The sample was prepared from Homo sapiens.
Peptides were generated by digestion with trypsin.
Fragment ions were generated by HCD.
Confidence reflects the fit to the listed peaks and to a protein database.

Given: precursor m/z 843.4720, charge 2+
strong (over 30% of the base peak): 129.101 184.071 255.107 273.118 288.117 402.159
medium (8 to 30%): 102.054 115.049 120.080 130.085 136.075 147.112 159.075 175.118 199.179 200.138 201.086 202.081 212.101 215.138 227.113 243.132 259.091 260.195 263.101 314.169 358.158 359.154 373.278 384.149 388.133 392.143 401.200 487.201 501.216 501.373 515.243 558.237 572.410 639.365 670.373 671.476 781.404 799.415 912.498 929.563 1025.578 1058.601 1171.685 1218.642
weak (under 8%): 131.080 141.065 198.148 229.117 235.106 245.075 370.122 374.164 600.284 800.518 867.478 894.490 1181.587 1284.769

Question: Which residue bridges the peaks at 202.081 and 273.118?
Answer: A gap of 71.037 fits alanine (A), residue mass 71.037.

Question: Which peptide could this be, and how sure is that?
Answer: [+43.0058]-ASAELIEEEVAKLLK
Confidence: 99%

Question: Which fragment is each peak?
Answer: b4 402.159 | b3-H2O 255.107 | b3 273.118 | y1-H2O 129.101 | int. SAE 288.117 | b2-H2O 184.071 | int. AE 201.086 | y9 1058.601 | b2 202.081 | b5 515.243 | int. EEE 388.133 | y10 1171.685 | int. SA 159.075 | y1 147.112 | int. EL 243.132 | y4 501.373 | y5 572.410 | immonium E 102.054 | int. AK 200.138 | int. EL-CO 215.138 | b1 115.049 | y3 373.278 | int. EE 259.091 | int. EEEV 487.201 | int. EEV 358.158 | y2 260.195 | y8 929.563 | int. SAEL 401.200 | int. IEEE 501.216 | y6 671.476 | int. AEL 314.169 | b4-H2O 384.149 | y1-NH3 130.085 | int. EEE-H2O 370.122 | y11 1284.769 | a4 374.164 | y7 800.518 | int. EV 229.117 | int. SA-H2O 141.065 | int. SA-CO 131.080

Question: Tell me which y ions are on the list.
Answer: y1, y2, y3, y4, y5, y6, y7, y8, y9, y10 and y11.

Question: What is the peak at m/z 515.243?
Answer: That peak, m/z 515.243, is b5: the first 5 residues (ASAEL), charge 1+.

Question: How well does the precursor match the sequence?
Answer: Calculated m/z: 843.4696; error: +2.8 ppm.

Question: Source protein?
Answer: Histidine--tRNA ligase, cytoplasmic (HARS1, P12081), residues 26 to 40.